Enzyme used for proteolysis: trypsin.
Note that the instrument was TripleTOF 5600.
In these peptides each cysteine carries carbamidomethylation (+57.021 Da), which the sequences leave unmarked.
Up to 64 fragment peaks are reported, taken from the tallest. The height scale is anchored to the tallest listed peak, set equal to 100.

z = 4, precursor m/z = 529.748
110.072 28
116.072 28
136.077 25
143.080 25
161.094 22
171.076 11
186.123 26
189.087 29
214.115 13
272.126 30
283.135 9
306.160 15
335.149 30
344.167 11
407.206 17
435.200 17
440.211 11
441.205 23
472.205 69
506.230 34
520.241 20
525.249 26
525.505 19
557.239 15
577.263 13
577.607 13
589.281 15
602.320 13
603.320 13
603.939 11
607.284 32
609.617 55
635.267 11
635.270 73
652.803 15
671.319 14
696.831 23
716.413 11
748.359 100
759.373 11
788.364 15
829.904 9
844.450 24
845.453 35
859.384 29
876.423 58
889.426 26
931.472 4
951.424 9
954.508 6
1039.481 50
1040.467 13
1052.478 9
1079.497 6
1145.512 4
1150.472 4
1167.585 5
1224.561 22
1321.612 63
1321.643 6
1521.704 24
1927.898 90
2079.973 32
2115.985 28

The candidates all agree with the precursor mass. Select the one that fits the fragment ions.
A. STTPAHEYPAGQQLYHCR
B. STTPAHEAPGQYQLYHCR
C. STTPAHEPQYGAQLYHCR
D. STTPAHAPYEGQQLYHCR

It is B, STTPAHEAPGQYQLYHCR. Tally of matched b and y ions: 11 for A, 16 for B, 11 for C and 10 for D.

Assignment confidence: confident
Peak assignments: 335.149 (y(2)), 472.205 (y(3)), 635.270 (y(4)), 748.359 (y(5)), 876.423 (y(6)), 1039.481 (y(7)), 520.241 (y(7)^2), 1224.561 (y(9)), 1321.612 (y(10)), 441.205 (y(10)^3), 696.831 (y(11)^2), 1521.704 (y(12)), 577.263 (y(14)^3), 609.617 (y(15)^3), 1927.898 (y(16)), 189.087 (b(2)), 859.384 (y(6)-NH3), 652.803 (y(10)-NH3^2), 171.076 (b(2)-H2O), 272.126 (b(3)-H2O), 440.211 (b(5)-H2O), 161.094 (a(2)), 525.249 (parent-H2O^4), 407.206 (int(TPAH)), 435.200 (int(PAHE)), 110.072 (immonium H), 136.077 (immonium Y), 525.505 (parent-H2O^4 M+1)